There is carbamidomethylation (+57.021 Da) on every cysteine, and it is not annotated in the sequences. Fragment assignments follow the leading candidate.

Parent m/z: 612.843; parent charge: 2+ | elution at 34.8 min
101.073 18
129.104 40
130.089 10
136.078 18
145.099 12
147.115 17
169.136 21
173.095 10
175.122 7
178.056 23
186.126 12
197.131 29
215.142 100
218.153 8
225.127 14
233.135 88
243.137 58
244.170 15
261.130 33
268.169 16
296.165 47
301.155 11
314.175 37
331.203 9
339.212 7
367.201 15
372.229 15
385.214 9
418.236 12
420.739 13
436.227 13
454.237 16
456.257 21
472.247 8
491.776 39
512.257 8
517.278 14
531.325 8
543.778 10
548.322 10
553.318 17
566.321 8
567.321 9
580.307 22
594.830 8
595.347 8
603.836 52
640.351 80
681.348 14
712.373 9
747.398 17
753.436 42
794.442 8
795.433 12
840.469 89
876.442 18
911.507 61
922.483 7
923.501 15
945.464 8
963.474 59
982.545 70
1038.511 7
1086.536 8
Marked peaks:
y1: 147.115
y4: 553.318
y5: 640.351
y6: 753.436
y7: 840.469
y7^2: 420.739
y8: 911.507
y8^2: 456.257
y9: 982.545
y9^2: 491.776
y10^2: 548.322
b2: 243.137
b3: 314.175
b4: 385.214
b5: 472.247
y1-18: 129.104
y1-17: 130.089
b2-18: 225.127
b3-18: 296.165
b4-18: 367.201
b5-18: 454.237
b6-18: 567.321
a2: 215.142
parent-18^2: 603.836
imm(Y): 136.078
Candidate: ELAASISSYRK
Match confidence: 99%
Lower-ranked matches: none
Modifications: none; Share of listed intensity explained: 59%; Bonds covered: 8 of 10; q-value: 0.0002; Neutral mass: 1223.671 Da; Stretches of unproven order: S8-R10
Probable co-eluting peptide: M(+15.99)LSESEISSPK, charge 2, m/z 612.30; its peaks: y2 244.170, b2 261.130, y3 331.203, y4 418.236, y5 531.325, y7 747.398, y8 876.442, y9 963.474

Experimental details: Conditions of this sample: material: bacterial cells; medium: meat simulation medium; time: exponential growth phase. The sample was digested using trypsin. MS2 spectra: HCD, acquired on Q Exactive HF-X.